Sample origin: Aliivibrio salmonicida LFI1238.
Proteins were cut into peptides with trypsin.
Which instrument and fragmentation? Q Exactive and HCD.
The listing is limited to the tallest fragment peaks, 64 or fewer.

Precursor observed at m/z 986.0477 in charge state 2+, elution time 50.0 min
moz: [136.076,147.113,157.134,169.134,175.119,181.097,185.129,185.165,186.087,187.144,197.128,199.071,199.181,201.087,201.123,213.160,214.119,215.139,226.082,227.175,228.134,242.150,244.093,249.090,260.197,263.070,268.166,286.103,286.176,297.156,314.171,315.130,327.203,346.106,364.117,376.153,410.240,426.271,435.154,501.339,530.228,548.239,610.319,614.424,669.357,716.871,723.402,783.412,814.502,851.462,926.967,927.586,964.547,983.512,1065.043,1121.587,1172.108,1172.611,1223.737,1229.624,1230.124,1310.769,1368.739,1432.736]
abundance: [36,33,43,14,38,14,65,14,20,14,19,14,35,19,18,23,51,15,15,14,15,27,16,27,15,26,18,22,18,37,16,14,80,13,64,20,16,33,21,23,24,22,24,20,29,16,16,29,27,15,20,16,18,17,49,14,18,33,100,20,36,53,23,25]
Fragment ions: 147.11 y1 +K, 260.20 y2 +I, 501.34 y4 +QL, 614.42 y5 +I, 814.50 y7 +AE, 927.59 y8 +I, 1223.74 y11 +PAQ, 1310.77 y12 +S, 185.13 b2 +LA, 286.18 b3 +T, 548.24 b5 +M[Oxidation]D, 268.17 b3-H2O, 530.23 b5-H2O, 157.13 a2, 297.16 internal-PAQ, 314.17 internal-IAE, 346.11 internal-TM[Oxidation]D-H2O, 364.12 internal-TM[Oxidation]D, 376.15 internal-M[Oxidation]DL, 410.24 internal-PAQI, 435.15 internal-ATM[Oxidation]D, 610.32 internal-PAQIAE
Best match: LATM[Oxidation]DLSPAQIAEIQLIK (very strong)
Modified residues: oxidation on M4
Formula: C87H151N21O28S
Calculated mass: 1970.0758 Da
Intensity explained: 41%
Bonds covered: 11 of 17
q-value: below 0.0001
Taxon: Aliivibrio salmonicida
Precursor neutral mass: 1970.081 Da
Residues whose order the peaks leave open: L1-A2, M4-D5, P8-Q10, A12-E13, Q15-L16